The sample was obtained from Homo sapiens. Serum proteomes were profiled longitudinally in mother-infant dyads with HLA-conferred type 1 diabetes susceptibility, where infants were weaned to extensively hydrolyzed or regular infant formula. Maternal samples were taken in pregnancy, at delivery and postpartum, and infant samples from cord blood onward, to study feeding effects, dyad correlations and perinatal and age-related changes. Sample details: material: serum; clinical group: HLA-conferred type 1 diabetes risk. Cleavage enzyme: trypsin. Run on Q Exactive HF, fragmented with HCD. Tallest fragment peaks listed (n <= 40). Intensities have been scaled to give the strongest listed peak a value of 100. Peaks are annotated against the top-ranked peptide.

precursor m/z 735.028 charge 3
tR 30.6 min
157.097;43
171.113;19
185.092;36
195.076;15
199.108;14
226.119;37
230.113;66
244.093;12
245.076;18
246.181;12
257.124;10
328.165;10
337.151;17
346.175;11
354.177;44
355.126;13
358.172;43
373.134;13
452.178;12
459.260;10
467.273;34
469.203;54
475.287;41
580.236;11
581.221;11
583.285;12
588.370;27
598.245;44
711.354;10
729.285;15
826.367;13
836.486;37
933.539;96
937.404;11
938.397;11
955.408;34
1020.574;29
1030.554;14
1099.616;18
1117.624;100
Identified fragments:
int. PS-CO 157.097
int. PT-CO 171.113
int. PS 185.092
int. PT 199.108
int. QP 226.119
b2 230.113
int. QD 244.093
int. DE 245.076
y2 246.181
int. QQ 257.124
int. PTF-H2O 328.165
int. PTF 346.175
int. QQP 354.177
int. QDE-H2O 355.126
b3 358.172
int. QDE 373.134
int. PTFL 459.260
y8 2+ 467.273
int. PQQD 469.203
y4 475.287
b5 583.285
y5 588.370
int. PQQDE 598.245
int. PQQDEM 729.285
b7 826.367
y7 836.486
y8 933.539
b8-H2O 937.404
b8 955.408
y9 1020.574
y10-H2O 1099.616
y10 1117.624
Candidate: TQQPQQDEMPSPTFLTQVK
Confidence in the match: 99%
Formula: C95H151N25O33S; Matched intensity: 91%; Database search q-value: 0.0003; Source protein: Apolipoprotein C-II (APOC2, P02655); Protein positions: 23-41; Organism: Homo sapiens; Neutral mass: 2202.062 Da; Order taken from the database: T1-Q2, P4-Q5, Q6-D7, T13-F14, T16-Q17, V18-K19